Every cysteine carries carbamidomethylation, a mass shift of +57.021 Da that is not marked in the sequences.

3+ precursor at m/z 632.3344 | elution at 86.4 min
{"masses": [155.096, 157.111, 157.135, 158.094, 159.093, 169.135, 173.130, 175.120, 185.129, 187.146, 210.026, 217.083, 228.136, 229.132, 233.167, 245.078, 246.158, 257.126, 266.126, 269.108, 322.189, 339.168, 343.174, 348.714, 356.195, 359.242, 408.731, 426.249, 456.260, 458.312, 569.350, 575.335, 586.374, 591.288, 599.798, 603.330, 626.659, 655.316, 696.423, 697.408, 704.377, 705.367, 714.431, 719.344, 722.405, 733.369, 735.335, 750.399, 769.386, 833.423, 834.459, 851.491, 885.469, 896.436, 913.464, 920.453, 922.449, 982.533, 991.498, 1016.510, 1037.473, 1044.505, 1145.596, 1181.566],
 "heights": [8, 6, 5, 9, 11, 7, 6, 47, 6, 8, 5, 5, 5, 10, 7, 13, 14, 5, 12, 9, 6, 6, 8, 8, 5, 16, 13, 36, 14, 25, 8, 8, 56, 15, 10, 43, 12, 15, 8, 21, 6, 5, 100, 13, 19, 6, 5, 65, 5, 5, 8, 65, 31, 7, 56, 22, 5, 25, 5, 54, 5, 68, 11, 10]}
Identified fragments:
157.111  y1-H2O
157.135  internal-IA-CO
158.094  y1-NH3
175.120  y1
185.129  internal-IA
228.136  internal-QV
229.132  y2-NH3
246.158  y2
257.126  internal-QQ
266.126  internal-HQ
269.108  internal-MH
343.174  b3
356.195  internal-QQV
359.242  y3
426.249  y7(2+)
456.260  b4
458.312  y4
569.350  y5-NH3
575.335  a5
586.374  y5
591.288  b9(2+)
603.330  b5
626.659  precursor-NH3(3+)
655.316  b10(2+)
697.408  y6-NH3
714.431  y6
719.344  b11(2+)
722.405  a6
733.369  b6-NH3
750.399  b6
834.459  y7-NH3
851.491  y7
885.469  a7
896.436  b7-NH3
913.464  b7
982.533  y8
1016.510  a8
1044.505  b8
1145.596  y9
1181.566  b9
Assignment: RGELFFYMHQQVIAR 0.99
Modifications: none; Calculated mass: 1893.9672 Da; Precursor error: +7.5 ppm; Intensity explained: 84%; Cleavages seen: 12 of 14; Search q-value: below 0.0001; Residues the ladder does not order: R1-E3

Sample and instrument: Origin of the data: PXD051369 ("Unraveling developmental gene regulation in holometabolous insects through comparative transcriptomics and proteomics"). Sample organism: Bombyx mori. Recorded for this sample: material: whole animal; time: egg, freshly laid (white); stage: egg. Digested with trypsin. MS/MS on Orbitrap Exploris 480, fragmentation by HCD.